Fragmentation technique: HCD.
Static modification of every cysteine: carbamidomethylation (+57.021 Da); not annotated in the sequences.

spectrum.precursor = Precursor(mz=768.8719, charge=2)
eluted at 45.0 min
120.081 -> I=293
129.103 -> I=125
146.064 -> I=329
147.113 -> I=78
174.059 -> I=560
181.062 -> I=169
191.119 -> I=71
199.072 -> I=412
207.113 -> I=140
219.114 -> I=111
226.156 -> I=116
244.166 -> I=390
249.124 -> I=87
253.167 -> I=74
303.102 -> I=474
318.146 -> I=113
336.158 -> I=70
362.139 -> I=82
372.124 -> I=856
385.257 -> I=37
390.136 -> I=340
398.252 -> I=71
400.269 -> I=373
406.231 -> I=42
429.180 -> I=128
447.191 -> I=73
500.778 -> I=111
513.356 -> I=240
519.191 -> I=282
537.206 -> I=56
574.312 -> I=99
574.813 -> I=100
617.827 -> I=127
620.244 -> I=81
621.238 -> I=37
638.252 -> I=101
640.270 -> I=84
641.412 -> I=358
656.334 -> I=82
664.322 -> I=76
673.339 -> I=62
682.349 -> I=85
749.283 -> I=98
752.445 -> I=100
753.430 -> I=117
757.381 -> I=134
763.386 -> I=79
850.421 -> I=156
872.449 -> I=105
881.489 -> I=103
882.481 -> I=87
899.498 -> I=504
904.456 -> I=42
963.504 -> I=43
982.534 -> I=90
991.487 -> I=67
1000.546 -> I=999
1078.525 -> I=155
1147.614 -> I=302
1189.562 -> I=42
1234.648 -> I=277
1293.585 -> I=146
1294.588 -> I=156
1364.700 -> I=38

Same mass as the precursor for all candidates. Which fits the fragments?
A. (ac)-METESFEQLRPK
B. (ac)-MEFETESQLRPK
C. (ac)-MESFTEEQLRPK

The answer is C, (ac)-MESFTEEQLRPK.

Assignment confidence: firm, 99%
Peaks accounted for:
120.081  imm F
129.103  y1-H2O
146.064  a1
147.113  y1
174.059  b1
226.156  y2-H2O
244.166  y2
249.124  internal-FT
303.102  b2
318.146  internal-SFT-H2O
336.158  internal-SFT
362.139  a3
372.124  b3-H2O
390.136  b3
398.252  internal-QLR
400.269  y3
500.778  y8²⁺
513.356  y4
519.191  b4-H2O
537.206  b4
574.312  y9²⁺
574.813  y9²⁺ iso1
617.827  y10²⁺
620.244  b5-H2O
638.252  b5
641.412  y5
673.339  y11-H2O²⁺
682.349  y11²⁺
749.283  b6-H2O
752.445  y6-H2O
753.430  y6-NH3
881.489  y7-H2O
899.498  y7
982.534  y8-H2O
1000.546  y8
1147.614  y9
1234.648  y10
1293.585  b10
1294.588  b10 iso1